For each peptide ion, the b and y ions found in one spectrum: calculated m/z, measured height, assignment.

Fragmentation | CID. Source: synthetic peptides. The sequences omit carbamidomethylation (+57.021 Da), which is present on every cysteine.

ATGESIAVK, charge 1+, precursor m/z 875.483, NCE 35
317.2183	56	y3
359.1561	30	b4
430.3024	34	y4
446.1881	10	b5
517.3344	100	y5
559.2722	28	b6
630.3093	51	b7
646.3770	8	y6
703.3985	57	y7
729.3777	67	b8
804.4462	8	y8

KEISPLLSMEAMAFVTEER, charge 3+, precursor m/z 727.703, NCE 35
258.1448	1	b2
267.6295	1	y4^2
304.1616	15	y2
371.2289	6	b3
390.6980	3	y6^2
391.2445	3	b7^2
433.2041	46	y3
434.7606	8	b8^2
458.2609	13	b4
491.7368	6	y8^2
500.2808	4	b9^2
527.2553	4	y9^2
534.2518	61	y4
555.3137	6	b5
564.8021	8	b10^2
591.7766	17	y10^2
600.3207	17	b11^2
633.3203	48	y5
657.2969	11	y11^2
665.8409	28	b12^2
668.3978	10	b6
700.8129	52	y12^2
757.3549	6	y13^2
774.8937	46	b14^2
780.3887	73	y6
781.4818	34	b7
813.8969	7	y14^2
824.4279	79	b15^2
851.4258	37	y7
862.4233	7	y15^2
868.5139	10	b8
874.9517	100	b16^2
939.4730	37	b17^2
962.4814	6	y17^2
982.4662	15	y8
999.5543	6	b9
1003.9943	30	b18^2
1027.0027	10	y18^2
1053.5034	7	y9
1128.5969	3	b10
1182.5459	4	y10
1199.6340	4	b11

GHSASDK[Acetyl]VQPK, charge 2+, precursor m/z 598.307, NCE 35
195.0876	30	b2
244.1656	22	y2
282.1197	12	b3
353.1568	5	b4
372.2242	10	y3
412.6985	1	b8^2
422.2322	2	y7^2
440.1888	6	b5
457.7507	2	y8^2
471.2926	6	y4
476.7278	2	b9^2
501.2667	2	y9^2
525.2542	4	b10^2
555.2158	18	b6
569.7962	13	y10^2
641.3981	26	y5
725.3213	7	b7
756.4250	11	y6
824.3897	20	b8
843.4570	29	y7
914.4942	55	y8
952.4483	40	b9
1001.5262	100	y9
1049.5011	3	b10

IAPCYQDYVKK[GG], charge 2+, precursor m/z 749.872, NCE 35
651.3824	2	y4
657.8110	100	y9^2
693.3295	4	y10^2
1057.5312	2	y7
1314.6147	2	y9

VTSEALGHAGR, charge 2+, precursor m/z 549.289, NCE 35
175.1190	3	y1
201.1234	9	b2
232.1404	7	y2
249.1326	1	y5^2
288.1554	9	b3
303.1775	19	y3
305.6746	6	y6^2
341.1932	6	y7^2
398.2034	1	b8^2
405.7145	6	y8^2
417.1980	4	b4
433.7220	4	b9^2
440.2365	50	y4
449.2305	70	y9^2
462.2327	6	b10^2
488.2351	11	b5
497.2579	100	y5
499.7543	46	y10^2
601.3192	19	b6
610.3420	54	y6
658.3406	4	b7
681.3791	44	y7
795.3995	19	b8
810.4217	11	y8
866.4366	11	b9
897.4537	46	y9
923.4581	4	b10
998.5014	3	y10

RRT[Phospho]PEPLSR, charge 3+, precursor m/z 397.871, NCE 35
157.1084	3	b2^2
175.1190	1	y1
236.6475	6	y4^2
247.6154	53	b3^2
296.1418	2	b4^2
349.6952	93	y6^2
360.6631	80	b5^2
375.2350	2	y3
465.7315	2	b7^2
472.2878	100	y4
494.2235	12	b3
509.2475	1	b8^2
518.2528	3	y8^2
601.3304	2	y5
698.3832	37	y6

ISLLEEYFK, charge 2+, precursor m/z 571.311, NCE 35
201.1234	17	b2
294.1812	18	y2
314.2074	15	b3
358.1685	3	y5^2
414.7105	4	y6^2
427.2915	19	b4
457.2445	24	y3
471.2526	37	y7^2
514.7686	25	y8^2
556.3341	47	b5
586.2871	25	y4
685.3767	4	b6
715.3297	87	y5
828.4138	73	y6
848.4400	5	b7
941.4979	100	y7
995.5084	7	b8
1028.5299	38	y8

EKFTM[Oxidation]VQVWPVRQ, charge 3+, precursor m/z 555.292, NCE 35
203.1103	2	b3^2
250.1530	11	y4^2
258.1448	4	b2
303.1775	2	y2
343.1927	21	y5^2
392.7269	2	y6^2
402.2459	4	y3
440.7153	9	b7^2
456.7561	5	y7^2
490.2495	27	b8^2
499.2987	100	y4
506.2609	27	b4
579.8080	2	y9^2
583.2892	38	b9^2
630.3319	4	y10^2
631.8156	5	b10^2
653.2963	5	b5
681.3497	4	b11^2
685.3780	38	y5
703.8661	9	y11^2
752.3647	5	b6
759.4003	71	b12^2
767.9136	5	y12^2
784.4464	14	y6
880.4233	5	b7
979.4918	11	b8
1165.5710	2	b9

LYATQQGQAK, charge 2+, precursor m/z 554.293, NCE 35
277.1547	33	b2
348.1918	8	b3
380.7010	17	y7^2
403.2299	17	y4
416.2196	17	y8^2
449.2395	33	b4
497.7513	17	y9^2
531.2885	25	y5
659.3471	17	y6
760.3948	33	y7
831.4319	100	y8
961.4738	8	b9

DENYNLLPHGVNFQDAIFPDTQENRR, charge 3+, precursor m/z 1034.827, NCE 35
402.2096	4	y6^2
508.2494	4	y8^2
581.7836	4	y9^2
638.3256	1	y10^2
673.8442	9	y11^2
731.3577	2	y12^2
749.3101	5	b6
803.4119	3	y6
862.3941	4	b7
925.9426	2	y15^2
1003.9875	11	y17^2
1072.5171	3	y18^2
1096.5059	1	b9
1121.0435	100	y19^2
1177.5854	19	y20^2
1234.1274	5	y21^2
1252.5957	2	b11
1291.1489	8	y22^2
1329.6090	1	b23^2
1346.6812	2	y11
1372.6807	1	y23^2
1756.7925	1	b15